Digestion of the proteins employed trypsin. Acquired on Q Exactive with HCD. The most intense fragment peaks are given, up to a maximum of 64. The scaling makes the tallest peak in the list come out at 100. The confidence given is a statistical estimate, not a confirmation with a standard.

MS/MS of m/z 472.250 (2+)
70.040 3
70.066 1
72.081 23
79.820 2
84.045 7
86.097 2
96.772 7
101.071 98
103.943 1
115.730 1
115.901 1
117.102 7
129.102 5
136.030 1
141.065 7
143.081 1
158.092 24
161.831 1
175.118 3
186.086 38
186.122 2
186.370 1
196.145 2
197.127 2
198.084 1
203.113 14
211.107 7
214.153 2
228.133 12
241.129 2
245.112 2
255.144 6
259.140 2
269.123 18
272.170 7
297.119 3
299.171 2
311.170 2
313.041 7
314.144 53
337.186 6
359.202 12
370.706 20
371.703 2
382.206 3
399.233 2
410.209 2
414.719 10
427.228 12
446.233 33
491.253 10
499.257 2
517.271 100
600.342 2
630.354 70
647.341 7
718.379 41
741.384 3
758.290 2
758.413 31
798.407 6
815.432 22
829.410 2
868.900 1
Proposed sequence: [Carbamidomethyl]-AGQIASSPR [0.85]
Modified residues: carbamidomethylation on the N-terminus
Calculated mass: 942.4883 Da
Share of listed intensity explained: 71%
Backbone bonds with an ion: 8 of 8
Precursor neutral mass: 942.485 Da
Order taken from the database: none
Peak assignments:
* 70.066 = Imm-P
* 84.045 = Imm-Q-NH3
* 86.097 = Imm-L/I
* 101.071 = a(1)
* 158.092 = a(2)
* 175.118 = y(1)
* 186.086 = b(2)
* 255.144 = y(2)-NH3
* 259.140 = y(5)++
* 272.170 = y(2)
* 297.119 = b(3)-NH3
* 299.171 = int. GQI
* 314.144 = b(3)
* 359.202 = y(3)
* 370.706 = y(7)-H2O++
* 399.233 = a(4)
* 427.228 = b(4)
* 446.233 = y(4)
* 499.257 = y(5)-H2O
* 517.271 = y(5)
* 630.354 = y(6)
* 741.384 = y(7)-NH3
* 758.413 = y(7)
* 798.407 = y(8)-NH3
* 815.432 = y(8)